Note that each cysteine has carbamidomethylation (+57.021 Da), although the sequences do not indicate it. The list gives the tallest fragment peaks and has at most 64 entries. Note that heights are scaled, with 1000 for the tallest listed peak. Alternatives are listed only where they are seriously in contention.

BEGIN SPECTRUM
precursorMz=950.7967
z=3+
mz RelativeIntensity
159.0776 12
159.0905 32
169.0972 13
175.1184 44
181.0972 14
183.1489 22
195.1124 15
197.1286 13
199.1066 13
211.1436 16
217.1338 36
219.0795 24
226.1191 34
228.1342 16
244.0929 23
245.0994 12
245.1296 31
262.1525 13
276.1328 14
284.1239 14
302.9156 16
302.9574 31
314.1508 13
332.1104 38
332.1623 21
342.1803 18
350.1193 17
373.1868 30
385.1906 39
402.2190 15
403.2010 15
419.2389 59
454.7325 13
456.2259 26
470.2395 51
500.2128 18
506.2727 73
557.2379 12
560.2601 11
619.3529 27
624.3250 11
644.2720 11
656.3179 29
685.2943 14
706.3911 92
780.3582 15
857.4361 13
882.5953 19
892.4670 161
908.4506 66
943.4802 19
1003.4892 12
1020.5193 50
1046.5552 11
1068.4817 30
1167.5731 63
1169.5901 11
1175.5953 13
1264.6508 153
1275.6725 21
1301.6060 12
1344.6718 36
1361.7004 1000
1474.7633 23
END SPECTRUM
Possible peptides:
1. MSMLAASGPTWDQLPPFQWSLSPFR, confident
Precursor mass error: +0.5 ppm | Share of listed intensity explained: 81% | Backbone bonds with an ion: 13 of 24 | Neutral mass: 2849.368 Da | Order taken from the database: M1-S2, L4-Q13, P23-F24
Fragment annotation: {"y1": 175.1184, "y3": 419.2389, "y4": 506.2727, "y5": 619.3529, "y6": 706.3911, "y7": 892.4670, "y8": 1020.5193, "y9": 1167.5731, "y10": 1264.6508, "y11": 1361.7004, "y12": 1474.7633, "b2": 219.0795, "b3": 350.1193, "y3-NH3": 402.2190, "y4-NH3++": 245.1296, "y8-NH3": 1003.4892, "y11-NH3": 1344.6718, "y15-H2O++": 943.4802, "b3-H2O": 332.1104, "AS internal": 159.0776, "PT-H2O internal": 181.0972, "LP-CO internal": 183.1489, "PP internal": 195.1124, "PT internal": 199.1066, "LP internal": 211.1436, "DQ internal": 244.0929, "FQ internal": 276.1328, "SML-H2O internal": 314.1508, "SML internal": 332.1623, "PPF internal": 342.1803, "PFQ internal": 373.1868, "SMLA internal": 403.2010, "PPFQ internal": 470.2395, "PTWD internal": 500.2128, "PPFQW internal": 656.3179, "immonium W": 159.0905}

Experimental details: Organism(s): Cricetulus griseus. Recorded for this sample: strain: CHO cells; material: cells; extract: membrane fraction. Digested with trypsin. The spectra were recorded on Q Exactive HF. Peaks come from MaxQuant's processed lists, in which most multiply charged fragments are given as 1+.